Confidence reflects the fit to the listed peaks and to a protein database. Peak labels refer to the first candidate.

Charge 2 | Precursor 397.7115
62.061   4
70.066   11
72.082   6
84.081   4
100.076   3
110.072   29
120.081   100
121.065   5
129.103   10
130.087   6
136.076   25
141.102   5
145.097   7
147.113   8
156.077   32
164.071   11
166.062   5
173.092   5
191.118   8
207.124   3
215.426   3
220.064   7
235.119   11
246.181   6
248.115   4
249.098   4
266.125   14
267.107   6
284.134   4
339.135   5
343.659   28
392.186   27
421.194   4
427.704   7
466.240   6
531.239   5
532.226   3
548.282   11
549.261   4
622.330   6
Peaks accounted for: y4 466.240 | y6 +GV 622.330 | b2 +AT 173.092 | y5-NH3 548.282 | a2 145.097 | imm(V) 72.082 | imm(F) 120.081
Peptide call: ATGVSGFR (85%)
Mods: none | Elemental formula: C34H55N11O11 | Mass error: +0.2 ppm | Explained intensity: 31% | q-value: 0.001 | Source protein: 50S ribosomal protein L34 (rpl34, D1J780) | Position in protein: 13-20 | Species: Ectocarpus siliculosus | Neutral mass: 793.408 Da

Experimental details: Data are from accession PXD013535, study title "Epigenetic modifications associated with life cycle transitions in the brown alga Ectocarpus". Derived from Ectocarpus siliculosus. The protein sample was treated with trypsin for digestion. Peptides were fragmented with HCD and the spectra were recorded on Q Exactive HF-X.